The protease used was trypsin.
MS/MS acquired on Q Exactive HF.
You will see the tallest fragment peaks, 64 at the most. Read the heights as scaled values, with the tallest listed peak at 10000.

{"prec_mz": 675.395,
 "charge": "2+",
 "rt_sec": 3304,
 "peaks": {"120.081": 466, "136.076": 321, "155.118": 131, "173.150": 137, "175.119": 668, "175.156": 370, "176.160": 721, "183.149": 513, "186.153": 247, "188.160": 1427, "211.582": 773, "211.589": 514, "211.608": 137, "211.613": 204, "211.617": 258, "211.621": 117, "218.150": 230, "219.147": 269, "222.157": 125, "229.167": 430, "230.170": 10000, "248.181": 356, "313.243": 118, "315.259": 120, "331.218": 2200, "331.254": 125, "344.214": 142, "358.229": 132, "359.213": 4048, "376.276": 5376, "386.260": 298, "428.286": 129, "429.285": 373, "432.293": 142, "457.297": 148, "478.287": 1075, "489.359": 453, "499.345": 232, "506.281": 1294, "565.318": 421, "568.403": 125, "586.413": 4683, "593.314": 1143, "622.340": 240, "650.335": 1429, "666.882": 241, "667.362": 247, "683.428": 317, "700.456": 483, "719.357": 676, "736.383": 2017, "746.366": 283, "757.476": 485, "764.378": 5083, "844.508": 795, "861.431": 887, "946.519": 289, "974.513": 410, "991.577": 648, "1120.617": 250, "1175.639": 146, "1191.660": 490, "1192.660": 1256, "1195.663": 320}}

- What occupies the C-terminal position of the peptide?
  K, lysine.

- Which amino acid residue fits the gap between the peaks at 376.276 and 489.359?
  The separation is 113.083, consistent with leucine or isoleucine (L/I) at residue mass 113.084.

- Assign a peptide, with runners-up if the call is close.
  [+229.1629]-EFSGNPIK[+229.1629], near certain

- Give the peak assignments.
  {"120.081": "imm F", "230.170": "cleaved tag", "331.218": "a(1)", "359.213": "b(1)", "376.276": "y(1)", "478.287": "a(2)", "489.359": "y(2)", "506.281": "b(2)", "565.318": "a(3)", "568.403": "y(3)-H2O", "586.413": "y(3)", "593.314": "b(3)", "622.340": "a(4)", "650.335": "b(4)", "666.882": "precursor-NH3++", "683.428": "y(4)-NH3", "700.456": "y(4)", "736.383": "a(5)", "746.366": "b(5)-H2O", "757.476": "y(5)", "764.378": "b(5)", "844.508": "y(6)", "861.431": "b(6)", "946.519": "a(7)", "974.513": "b(7)", "991.577": "y(7)"}

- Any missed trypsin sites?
  None were missed.

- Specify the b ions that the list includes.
  b1, b2, b3, b4, b5, b6 and b7.

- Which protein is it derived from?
  RNA-binding protein FUS (Fus, P56959), residues 351 to 358; it is shared, with other genes numbering 2.